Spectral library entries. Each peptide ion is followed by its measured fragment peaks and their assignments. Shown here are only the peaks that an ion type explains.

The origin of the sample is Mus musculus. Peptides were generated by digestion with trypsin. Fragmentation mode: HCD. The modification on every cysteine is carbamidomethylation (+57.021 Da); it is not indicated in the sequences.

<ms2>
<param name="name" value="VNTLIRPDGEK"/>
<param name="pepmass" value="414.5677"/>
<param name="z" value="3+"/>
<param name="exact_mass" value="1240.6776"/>
<mz>129.103 130.087 147.113 197.092 214.119 333.177 407.725 464.267 514.791 545.257 562.808 563.299 571.812 701.359 814.443 927.528</mz>
<int>1.000 0.684 0.878 0.294 0.280 0.580 0.562 0.259 0.878 0.278 0.320 0.645 0.723 0.211 0.537 0.320</int>
<annotation>"y1-H2O" "y1-NH3" "y1" "b2-NH3" "b2" "y3" "y7(2+)" "y8(2+)" "y9(2+)" "y5" "y10-H2O(2+)" "y10-NH3(2+)" "y10(2+)" "y6" "y7" "y8"</annotation>
</ms2>
Chance of being right: 99%